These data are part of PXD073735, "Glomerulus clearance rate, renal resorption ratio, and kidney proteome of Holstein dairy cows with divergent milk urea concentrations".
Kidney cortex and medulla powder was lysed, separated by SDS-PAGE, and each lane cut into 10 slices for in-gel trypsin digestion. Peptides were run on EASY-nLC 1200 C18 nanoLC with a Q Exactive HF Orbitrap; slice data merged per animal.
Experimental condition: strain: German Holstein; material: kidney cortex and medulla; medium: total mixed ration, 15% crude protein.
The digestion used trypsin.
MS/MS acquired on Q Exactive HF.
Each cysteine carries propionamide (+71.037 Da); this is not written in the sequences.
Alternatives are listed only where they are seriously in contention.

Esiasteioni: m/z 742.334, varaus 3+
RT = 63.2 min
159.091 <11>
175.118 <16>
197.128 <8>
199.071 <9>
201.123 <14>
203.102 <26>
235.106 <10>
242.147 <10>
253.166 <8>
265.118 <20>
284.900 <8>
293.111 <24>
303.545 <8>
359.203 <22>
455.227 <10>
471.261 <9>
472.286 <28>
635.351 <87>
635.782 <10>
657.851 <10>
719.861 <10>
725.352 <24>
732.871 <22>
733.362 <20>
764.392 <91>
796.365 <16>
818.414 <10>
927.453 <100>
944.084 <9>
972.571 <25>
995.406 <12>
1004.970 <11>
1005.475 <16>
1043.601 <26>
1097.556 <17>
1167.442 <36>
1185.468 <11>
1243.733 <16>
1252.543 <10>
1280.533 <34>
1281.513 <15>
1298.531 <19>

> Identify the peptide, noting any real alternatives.
ESGSSWHGGQDGLYEYLRPS (prob. 0.99)

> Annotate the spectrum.
159.091 [W immonium]; 199.071 [b2-18]; 203.102 [y2]; 265.118 [int(YE-28)]; 293.111 [int(YE)]; 359.203 [y3]; 455.227 [y7-18^2]; 472.286 [y4]; 635.351 [y5]; 764.392 [y6]; 796.365 [y14^2]; 927.453 [y7]; 995.406 [b10-18]; 1004.970 [y18^2]; 1005.475 [y18^2 M+1]; 1097.556 [y9]; 1167.442 [b12-18]; 1185.468 [b12]; 1280.533 [b13-18]; 1281.513 [b13-17]; 1298.531 [b13]

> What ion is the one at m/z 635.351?
The ion y5 gives the peak at m/z 635.351; it corresponds to the last 5 residues (YLRPS), charge 1+.

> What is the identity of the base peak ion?
m/z 927.453 is y7: the last 7 residues (YEYLRPS), charge 1+.